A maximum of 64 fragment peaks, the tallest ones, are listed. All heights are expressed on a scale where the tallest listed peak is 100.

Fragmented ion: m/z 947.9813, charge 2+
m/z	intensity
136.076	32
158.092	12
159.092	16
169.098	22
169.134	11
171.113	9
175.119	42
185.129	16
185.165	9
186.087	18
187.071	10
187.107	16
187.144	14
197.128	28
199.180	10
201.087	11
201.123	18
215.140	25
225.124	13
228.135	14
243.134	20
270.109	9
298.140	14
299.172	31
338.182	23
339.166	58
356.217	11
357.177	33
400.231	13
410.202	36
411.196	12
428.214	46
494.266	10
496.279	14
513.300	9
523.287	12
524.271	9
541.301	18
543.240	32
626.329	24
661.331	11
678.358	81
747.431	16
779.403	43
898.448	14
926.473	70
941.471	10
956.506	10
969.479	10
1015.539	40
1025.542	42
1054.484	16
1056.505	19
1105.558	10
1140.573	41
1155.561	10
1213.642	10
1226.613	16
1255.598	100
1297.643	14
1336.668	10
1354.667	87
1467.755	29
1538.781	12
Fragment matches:
175.119: y1+ +R
338.182: y2+ +Y
494.266: y4+ +GV
678.358: y6+ +PS
779.403: y7+ +T
926.473: y8+ +F
1025.542: y9+ +V
1140.573: y10+ +D
1255.598: y11+ +D
1354.667: y12+ +V
1467.755: y13+ +L
1538.781: y14+ +A
243.134: b2+ +EL
357.177: b3+ +N
428.214: b4+ +A
541.301: b5+ +L
969.479: b9+
158.092: y1-NH3+
661.331: y6-NH3+
1336.668: y12-H2O+
225.124: b2-H2O+
339.166: b3-H2O+
410.202: b4-H2O+
523.287: b5-H2O+
524.271: b5-NH3+
1297.643: b12-NH3+
215.140: a2+
513.300: a5+
185.129: internal AL
186.087: internal NA
228.135: internal LN
299.172: internal LNA
136.076: imm Y
Interpretation: ELNALVDDVFTPSGVYR
How sure: 0.99
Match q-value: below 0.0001; Protein: Glucose-6-phosphate 1-dehydrogenase (zwf, Q0RH17); Position in protein: 184-200; Taxon: Frankia alni; Stretches of unproven order: E1-L2, P12-S13, G14-V15

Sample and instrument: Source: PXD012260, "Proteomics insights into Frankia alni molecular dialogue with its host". The biological source of the sample is Frankia alni ACN14a. Recorded for this sample: strain: ACN14a. Protease: trypsin. Instrument | Q Exactive.